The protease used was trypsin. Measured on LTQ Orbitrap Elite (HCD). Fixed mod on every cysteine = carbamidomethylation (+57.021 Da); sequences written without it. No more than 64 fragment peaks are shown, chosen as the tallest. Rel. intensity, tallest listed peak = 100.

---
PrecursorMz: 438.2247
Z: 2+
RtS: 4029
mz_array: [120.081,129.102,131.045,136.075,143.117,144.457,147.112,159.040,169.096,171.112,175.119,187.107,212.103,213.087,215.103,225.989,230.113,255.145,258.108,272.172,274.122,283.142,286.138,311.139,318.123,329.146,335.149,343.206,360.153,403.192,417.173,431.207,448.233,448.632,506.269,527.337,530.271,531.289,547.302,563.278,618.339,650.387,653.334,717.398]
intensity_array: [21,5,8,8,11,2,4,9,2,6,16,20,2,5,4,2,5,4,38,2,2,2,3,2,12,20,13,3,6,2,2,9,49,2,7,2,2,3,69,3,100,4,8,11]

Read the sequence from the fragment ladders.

The precursor m/z of 438.2247 at charge 2+ translates to a neutral mass of 874.435 Da.

y-ion series, C-terminus onward, starting at 19.018 (water plus a proton):
y1 175.119: +156.101 = R
y2 335.149: +160.030 = C(+57.02)
y3 448.233: +113.084 = L/I
y4 547.302: +99.069 = V
y5 618.339: +71.037 = A
End of the y ladder to MH+: 257.10 = possibly A + W, or C(+57.02) + P, or E + Q

We read the b series from the N-terminus, starting from a proton (1.007):
b1 159.040: +158.033 = D with the terminal +43.01
b2 258.108: +99.068 = V
b3 329.146: +71.038 = A

With a calculated mass of 874.433 Da, (carb)-DVAVLCR is the matched peptide. Telling L from I takes more than these masses.

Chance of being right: 90%
Labelled peaks: [(175.119, "y1"), (335.149, "y2"), (448.233, "y3"), (547.302, "y4"), (618.339, "y5"), (159.040, "b1"), (258.108, "b2"), (329.146, "b3"), (318.123, "y2-NH3"), (431.207, "y3-NH3"), (530.271, "y4-NH3"), (131.045, "a1"), (230.113, "a2"), (143.117, "internal VA-CO"), (171.112, "internal VA"), (274.122, "internal LC")]